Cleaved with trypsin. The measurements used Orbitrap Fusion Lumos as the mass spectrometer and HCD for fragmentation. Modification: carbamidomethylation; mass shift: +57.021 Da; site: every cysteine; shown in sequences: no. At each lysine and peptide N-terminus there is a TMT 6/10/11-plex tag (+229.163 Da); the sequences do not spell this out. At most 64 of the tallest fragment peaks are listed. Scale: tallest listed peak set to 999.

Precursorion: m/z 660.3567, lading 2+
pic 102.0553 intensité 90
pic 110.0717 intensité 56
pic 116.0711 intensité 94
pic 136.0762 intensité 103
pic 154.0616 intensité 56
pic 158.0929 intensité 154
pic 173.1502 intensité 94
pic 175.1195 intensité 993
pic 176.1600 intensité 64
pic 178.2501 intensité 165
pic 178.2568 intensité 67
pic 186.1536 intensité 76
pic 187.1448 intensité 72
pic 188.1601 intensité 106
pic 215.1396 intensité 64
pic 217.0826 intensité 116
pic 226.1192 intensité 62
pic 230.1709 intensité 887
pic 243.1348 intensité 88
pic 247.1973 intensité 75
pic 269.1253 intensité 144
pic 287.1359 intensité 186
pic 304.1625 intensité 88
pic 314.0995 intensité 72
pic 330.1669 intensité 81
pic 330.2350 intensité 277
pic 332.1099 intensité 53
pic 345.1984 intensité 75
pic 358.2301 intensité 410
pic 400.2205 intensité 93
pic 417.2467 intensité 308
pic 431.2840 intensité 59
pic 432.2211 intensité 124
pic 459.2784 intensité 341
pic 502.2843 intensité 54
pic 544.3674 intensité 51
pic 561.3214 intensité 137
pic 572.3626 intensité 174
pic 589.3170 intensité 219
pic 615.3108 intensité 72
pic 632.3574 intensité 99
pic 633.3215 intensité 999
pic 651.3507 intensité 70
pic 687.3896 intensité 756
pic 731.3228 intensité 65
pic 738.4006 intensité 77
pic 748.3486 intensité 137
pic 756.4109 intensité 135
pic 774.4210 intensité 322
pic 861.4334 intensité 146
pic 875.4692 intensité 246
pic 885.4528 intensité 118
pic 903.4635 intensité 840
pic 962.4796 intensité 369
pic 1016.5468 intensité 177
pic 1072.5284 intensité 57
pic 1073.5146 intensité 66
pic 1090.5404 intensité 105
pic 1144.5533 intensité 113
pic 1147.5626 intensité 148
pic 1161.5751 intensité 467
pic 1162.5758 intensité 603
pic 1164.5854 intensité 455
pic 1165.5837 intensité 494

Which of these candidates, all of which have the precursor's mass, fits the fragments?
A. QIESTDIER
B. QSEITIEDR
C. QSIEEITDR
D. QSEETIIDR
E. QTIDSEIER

E: QTIDSEIER.

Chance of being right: 0.99
Peak assignments:
Imm-E: 102.0553
y1-NH3: 158.0929
y1: 175.1195
TI-CO internal: 187.1448
TI internal: 215.1396
SE internal: 217.0826
cleaved tag: 230.1709
EI internal: 243.1348
y2-NH3: 287.1359
y2: 304.1625
DSE-H2O internal: 314.0995
TID internal: 330.1669
a1: 330.2350
DSE internal: 332.1099
b1: 358.2301
y3-NH3: 400.2205
y3: 417.2467
a2: 431.2840
b2: 459.2784
a3: 544.3674
b3: 572.3626
y5-H2O: 615.3108
y5: 633.3215
precursor-H2O^2: 651.3507
b4: 687.3896
y6-NH3: 731.3228
y6: 748.3486
b5-H2O: 756.4109
b5: 774.4210
y7: 861.4334
a6: 875.4692
b6-H2O: 885.4528
b6: 903.4635
y8: 962.4796
b7: 1016.5468